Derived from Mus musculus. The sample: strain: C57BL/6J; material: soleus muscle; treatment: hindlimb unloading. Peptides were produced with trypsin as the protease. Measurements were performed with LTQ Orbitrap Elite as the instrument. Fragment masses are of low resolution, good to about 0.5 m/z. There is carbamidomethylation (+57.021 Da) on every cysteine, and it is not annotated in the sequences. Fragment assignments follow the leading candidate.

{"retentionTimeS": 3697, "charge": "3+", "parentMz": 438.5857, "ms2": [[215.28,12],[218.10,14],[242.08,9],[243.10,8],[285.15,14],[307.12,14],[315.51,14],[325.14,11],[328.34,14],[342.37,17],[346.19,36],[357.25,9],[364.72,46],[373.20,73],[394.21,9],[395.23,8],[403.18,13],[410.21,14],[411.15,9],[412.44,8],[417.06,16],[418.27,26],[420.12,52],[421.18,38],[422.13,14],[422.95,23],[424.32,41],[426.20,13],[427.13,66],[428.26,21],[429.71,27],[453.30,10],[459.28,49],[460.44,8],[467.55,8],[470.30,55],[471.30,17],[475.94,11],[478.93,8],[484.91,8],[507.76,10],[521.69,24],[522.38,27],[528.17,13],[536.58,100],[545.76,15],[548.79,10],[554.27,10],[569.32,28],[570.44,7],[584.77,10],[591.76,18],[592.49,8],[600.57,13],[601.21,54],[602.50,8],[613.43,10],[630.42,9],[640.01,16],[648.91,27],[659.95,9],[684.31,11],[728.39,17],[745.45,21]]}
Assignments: 218.10 y2 | 346.19 y3 | 459.28 y4 | 630.42 y5 | 745.45 y6 | 373.20 y6 2+ | 422.95 y7 2+ | 536.58 y9 2+ | 601.21 y10 2+ | 242.08 b2 | 357.25 b3 | 470.30 b4 | 569.32 b5 | 285.15 b5 2+ | 684.31 b6 | 484.91 b8 2+ | 548.79 b9 2+ | 460.44 y4 13C | 471.30 b4 13C | 570.44 b5 13C
Leading candidate: LQDLVDK(carb)LQAK
Match confidence: 0.90
Molecular formula: C57H100N16O19
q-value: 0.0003